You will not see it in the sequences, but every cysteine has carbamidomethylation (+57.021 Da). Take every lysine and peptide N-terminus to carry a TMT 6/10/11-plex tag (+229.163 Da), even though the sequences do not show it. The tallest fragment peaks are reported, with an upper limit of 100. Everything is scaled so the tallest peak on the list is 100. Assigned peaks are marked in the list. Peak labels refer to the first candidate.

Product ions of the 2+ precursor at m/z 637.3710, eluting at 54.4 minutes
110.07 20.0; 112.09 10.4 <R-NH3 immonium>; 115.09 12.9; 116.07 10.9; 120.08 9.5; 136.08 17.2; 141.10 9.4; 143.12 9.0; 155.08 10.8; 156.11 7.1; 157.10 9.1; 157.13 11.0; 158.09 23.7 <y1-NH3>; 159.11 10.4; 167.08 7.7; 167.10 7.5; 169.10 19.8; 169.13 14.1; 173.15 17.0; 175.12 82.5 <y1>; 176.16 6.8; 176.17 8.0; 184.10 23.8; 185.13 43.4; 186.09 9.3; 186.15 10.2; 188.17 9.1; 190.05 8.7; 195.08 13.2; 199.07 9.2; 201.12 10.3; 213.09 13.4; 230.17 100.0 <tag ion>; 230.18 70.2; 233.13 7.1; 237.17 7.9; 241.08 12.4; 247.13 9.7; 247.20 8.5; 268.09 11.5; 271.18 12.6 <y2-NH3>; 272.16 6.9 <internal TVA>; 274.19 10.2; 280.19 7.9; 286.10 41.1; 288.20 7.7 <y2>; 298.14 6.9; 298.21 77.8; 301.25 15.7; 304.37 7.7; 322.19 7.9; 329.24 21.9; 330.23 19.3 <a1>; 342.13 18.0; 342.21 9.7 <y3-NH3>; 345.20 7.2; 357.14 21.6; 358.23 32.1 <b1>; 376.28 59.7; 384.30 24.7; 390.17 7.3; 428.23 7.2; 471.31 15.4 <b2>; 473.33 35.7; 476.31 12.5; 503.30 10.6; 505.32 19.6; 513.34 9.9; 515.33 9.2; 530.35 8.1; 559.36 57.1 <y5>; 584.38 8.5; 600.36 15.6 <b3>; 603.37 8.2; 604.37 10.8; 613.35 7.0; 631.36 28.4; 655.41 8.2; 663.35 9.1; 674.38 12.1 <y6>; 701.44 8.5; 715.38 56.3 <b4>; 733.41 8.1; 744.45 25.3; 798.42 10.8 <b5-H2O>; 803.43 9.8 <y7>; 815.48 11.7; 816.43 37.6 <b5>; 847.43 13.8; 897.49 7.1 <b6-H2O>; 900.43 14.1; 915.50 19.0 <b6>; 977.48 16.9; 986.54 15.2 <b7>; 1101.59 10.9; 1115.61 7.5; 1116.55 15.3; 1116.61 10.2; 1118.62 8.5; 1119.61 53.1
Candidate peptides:
* QLEDTVALR - very strong
Modifications: only the fixed ones
Monoisotopic mass: 1272.7241 Da
Share of listed intensity explained: 31%
Protein: Serine/threonine-protein kinase MRCK beta (CDC42BPB, Q9Y5S2)
Protein positions: 510-518
Organism: Homo sapiens
Observed mass: 1272.727 Da
Order not shown by the fragments: none

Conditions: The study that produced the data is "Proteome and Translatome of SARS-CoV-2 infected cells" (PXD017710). The specimen is from Homo sapiens. Experimental condition: run type: fraction series; material: cells; fraction: 2. The enzyme used for digestion was trypsin. Acquired on Q Exactive HF with HCD.